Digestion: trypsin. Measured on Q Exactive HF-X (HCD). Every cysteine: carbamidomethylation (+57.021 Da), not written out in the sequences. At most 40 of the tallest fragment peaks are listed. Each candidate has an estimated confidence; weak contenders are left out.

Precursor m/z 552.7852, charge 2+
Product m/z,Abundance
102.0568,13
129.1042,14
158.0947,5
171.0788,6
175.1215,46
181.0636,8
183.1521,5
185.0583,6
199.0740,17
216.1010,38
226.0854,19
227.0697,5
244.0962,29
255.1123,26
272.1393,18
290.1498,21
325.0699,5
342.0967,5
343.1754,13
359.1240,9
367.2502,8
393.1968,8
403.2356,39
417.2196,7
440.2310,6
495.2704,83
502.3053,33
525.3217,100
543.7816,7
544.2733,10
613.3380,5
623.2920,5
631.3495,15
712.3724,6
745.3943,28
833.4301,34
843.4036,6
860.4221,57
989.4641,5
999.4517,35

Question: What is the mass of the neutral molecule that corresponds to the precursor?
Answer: 1103.556 Da, the result of (m/z minus 1.00728) times 2.

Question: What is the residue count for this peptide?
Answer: Length: 9 residues.

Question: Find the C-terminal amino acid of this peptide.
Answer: Arginine, i.e. R.

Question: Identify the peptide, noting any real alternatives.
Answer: DRPITESMR (confidence 0.99)

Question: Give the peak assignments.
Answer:
| m/z | ion |
|---|---|
| 175.1215 | y1 |
| 393.1968 | y3 |
| 623.2920 | y5 |
| 833.4301 | y7 |
| 417.2196 | y7^2 |
| 495.2704 | y8^2 |
| 272.1393 | b2 |
| 712.3724 | b6 |
| 158.0947 | y1-NH3 |
| 255.1123 | b2-NH3 |
| 543.7816 | prec-H2O^2 |
| 544.2733 | prec-NH3^2 |
| 367.2502 | RPI internal |
| 102.0568 | immonium E |